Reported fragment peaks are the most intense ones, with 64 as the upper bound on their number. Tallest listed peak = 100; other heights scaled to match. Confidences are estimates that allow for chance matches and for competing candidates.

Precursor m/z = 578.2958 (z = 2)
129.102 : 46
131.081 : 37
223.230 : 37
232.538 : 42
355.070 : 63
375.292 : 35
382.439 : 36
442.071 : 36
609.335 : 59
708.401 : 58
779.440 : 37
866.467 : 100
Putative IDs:
1) SAMSAVYASLR | 0.90
Formula: C49H82N14O16S
Theoretical neutral mass: 1154.5754 Da
Precursor mass error: +1.4 ppm
Cleavages seen: 4 of 10
Precursor neutral mass: 1154.577 Da
Residues whose order the peaks leave open: S1-M3, Y7-R11
Annotation:
a2	131.081
y5	609.335
y6	708.401
y7	779.440
y8	866.467

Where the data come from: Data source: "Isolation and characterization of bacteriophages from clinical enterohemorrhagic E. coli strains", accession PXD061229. Experimental condition: organism: Escherichia phage; strain: phi315; material: CsCl-purified phage particles; shiga toxin gene: absent. The digestion used trypsin. Instrument: Orbitrap Fusion Lumos; fragmentation: HCD.